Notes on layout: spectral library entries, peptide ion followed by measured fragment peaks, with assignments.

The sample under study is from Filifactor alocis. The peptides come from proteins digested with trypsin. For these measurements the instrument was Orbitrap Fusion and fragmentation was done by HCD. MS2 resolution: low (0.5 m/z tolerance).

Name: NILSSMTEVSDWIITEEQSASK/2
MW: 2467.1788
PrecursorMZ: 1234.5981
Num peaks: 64
147.06 166 y1
200.18 999 a2
228.04 150 b2
251.12 170
258.10 241
305.25 150 y3
326.34 176
327.14 274
341.29 367 b3
387.01 168
392.21 185 y4
400.84 262
429.18 142
498.21 201 b5-NH3
503.20 160 y5-NH3
520.49 360 y5
530.25 182
594.25 176
602.13 167
611.19 275
628.53 157 b6-H2O
634.66 178
640.36 236
646.23 239 b6
648.31 303
649.42 215
705.40 203
729.28 164 b7-H2O
733.27 150
779.07 169
796.51 159
802.62 172
818.10 397
819.18 163
828.26 186
834.30 207
842.34 143
858.31 179 b8-H2O
876.41 432 b8
879.48 393 y8
880.45 202 y8 isotope
881.55 150
895.45 328
960.65 192
975.47 200 b9
979.31 229
990.44 193
992.42 279 y9
993.34 710
1045.63 160 b10-NH3
1064.31 169
1105.52 193 y10
1109.52 152
1114.68 164
1156.25 219
1291.64 153 y11
1309.98 182
1326.73 333
1406.55 368 y12
1407.80 173
1493.66 182 y13
1494.57 194 y13 isotope
1495.59 300
1645.31 235
Match confidence: 0.99

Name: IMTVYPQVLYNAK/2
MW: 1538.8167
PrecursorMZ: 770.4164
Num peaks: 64
169.16 121
173.04 121
201.13 84 y2-NH3
217.07 343 a2
233.16 78
235.14 67
245.02 191 b2
249.22 83
263.09 64
314.18 86 y3-H2O
325.08 100
328.11 248 b3-H2O
332.21 87 y3
346.16 182 b3
364.06 135
399.17 112
415.11 79
417.19 82 a4
427.25 186 b4-H2O
466.78 242 y8++
485.10 72
495.15 149 y4
512.58 63
531.00 112
545.00 124
548.33 188 y9++
559.70 86
585.44 78
586.58 67
587.60 73
601.34 75
608.33 194 y5 or b5
615.36 67
640.70 63
655.25 86
656.67 67
669.58 185
693.23 93
707.41 91 y6
713.94 134 y12++
714.97 138
716.97 80
737.73 80
795.10 62
800.27 67
808.62 67
811.26 123
828.58 105
835.41 500 y7
849.56 80
890.64 65
897.64 77
932.42 999 y8
933.43 408 y8 isotope
934.31 72
1010.56 117
1011.46 196
1012.46 76
1095.41 563 y9
1096.48 310 y9 isotope
1150.58 65
1194.45 81 y10
1295.56 173 y11
1296.49 151 y11 isotope
Match confidence: 0.99